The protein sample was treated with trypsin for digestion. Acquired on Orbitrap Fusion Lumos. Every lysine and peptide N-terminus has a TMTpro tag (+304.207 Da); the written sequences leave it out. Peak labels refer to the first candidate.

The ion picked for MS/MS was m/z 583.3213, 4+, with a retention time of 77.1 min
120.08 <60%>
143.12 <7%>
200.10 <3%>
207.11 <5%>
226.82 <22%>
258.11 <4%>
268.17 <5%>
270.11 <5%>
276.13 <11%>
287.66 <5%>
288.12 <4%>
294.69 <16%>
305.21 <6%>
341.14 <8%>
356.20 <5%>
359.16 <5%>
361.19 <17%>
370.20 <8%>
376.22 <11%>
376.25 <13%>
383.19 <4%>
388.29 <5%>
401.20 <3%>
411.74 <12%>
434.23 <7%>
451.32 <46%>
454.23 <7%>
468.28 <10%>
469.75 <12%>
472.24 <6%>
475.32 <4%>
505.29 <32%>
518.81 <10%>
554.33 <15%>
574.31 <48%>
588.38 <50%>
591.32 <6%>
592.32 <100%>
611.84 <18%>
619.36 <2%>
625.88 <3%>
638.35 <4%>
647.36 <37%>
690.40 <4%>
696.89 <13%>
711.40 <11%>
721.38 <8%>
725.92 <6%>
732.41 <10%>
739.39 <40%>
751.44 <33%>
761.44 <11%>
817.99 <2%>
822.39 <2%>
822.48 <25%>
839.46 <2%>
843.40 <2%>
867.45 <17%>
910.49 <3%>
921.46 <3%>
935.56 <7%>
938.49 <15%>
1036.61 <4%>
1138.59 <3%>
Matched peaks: y1 (451.32), y2 (588.38), y2 2+ (294.69), y3 (751.44), y3 2+ (376.22), y4 (822.48), y4 2+ (411.74), y5 (935.56), y5 2+ (468.28), y6 (1036.61), y6 2+ (518.81), y7 2+ (554.33), y8 2+ (611.84), y9 2+ (647.36), y10 2+ (696.89), y11 2+ (732.41), b1 (376.25), b2 (505.29), b3 (592.32), b4 (739.39), b5 (867.45), b6 (938.49), y9-H2O 2+ (638.35), b3-H2O (574.31), b4-H2O (721.38), b6-NH3 (921.46), a4 (711.40), a5 (839.46), a6 (910.49), int(QA) (200.10), int(ADA) (258.11), int(DAT-H2O) (270.11), int(FQ) (276.13), int(DAT) (288.12), int(ADAT) (359.16), int(DATL) (401.20), immonium F (120.08), intact tag (305.21)
Possible peptides:
  AESFQAVADATLAYHK: 0.99
Mods: only the fixed ones
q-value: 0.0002
Observed mass: 2329.256 Da